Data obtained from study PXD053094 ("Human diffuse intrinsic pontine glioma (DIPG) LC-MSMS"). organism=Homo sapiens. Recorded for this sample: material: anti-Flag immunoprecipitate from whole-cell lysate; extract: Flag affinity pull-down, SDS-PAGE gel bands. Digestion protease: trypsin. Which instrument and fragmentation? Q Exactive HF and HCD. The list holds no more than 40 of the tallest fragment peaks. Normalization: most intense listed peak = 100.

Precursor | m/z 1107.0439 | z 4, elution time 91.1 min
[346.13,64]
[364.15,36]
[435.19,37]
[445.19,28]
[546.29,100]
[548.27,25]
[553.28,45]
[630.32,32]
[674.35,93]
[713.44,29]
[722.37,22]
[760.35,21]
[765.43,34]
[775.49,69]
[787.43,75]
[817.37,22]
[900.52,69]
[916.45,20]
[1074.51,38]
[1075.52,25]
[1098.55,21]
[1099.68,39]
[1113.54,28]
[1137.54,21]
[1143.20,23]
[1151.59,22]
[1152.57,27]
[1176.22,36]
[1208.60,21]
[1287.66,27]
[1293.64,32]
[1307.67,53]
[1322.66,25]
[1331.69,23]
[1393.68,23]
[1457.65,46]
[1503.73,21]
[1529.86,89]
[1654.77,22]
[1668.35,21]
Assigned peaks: 546.29 [y6], 674.35 [y8 +GA], 787.43 [y9 +L], 900.52 [y10 +L], 1503.73 [y15], 1322.66 [y24++], 364.15 [b3 +AYE], 435.19 [b4 +A], 548.27 [b5 +L], 1457.65 [b12]
Interpretation: AYEALYNFSHFNPVQTQIFHTLYHTDC[Propionamide]NVLLGAPTGSGK
Confidence: 90%
Share of listed intensity explained: 35%; Cleavages seen: 10 of 38; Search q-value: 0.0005; Protein: Activating signal cointegrator 1 complex subunit 3 (ASCC3, Q8N3C0); Position in protein: 1317-1355; Taxon: Homo sapiens; Order not shown by the fragments: A1-E3, Y6-N12, P13-Q15, T16-H24, T25-V29, G32-A33, P34-K39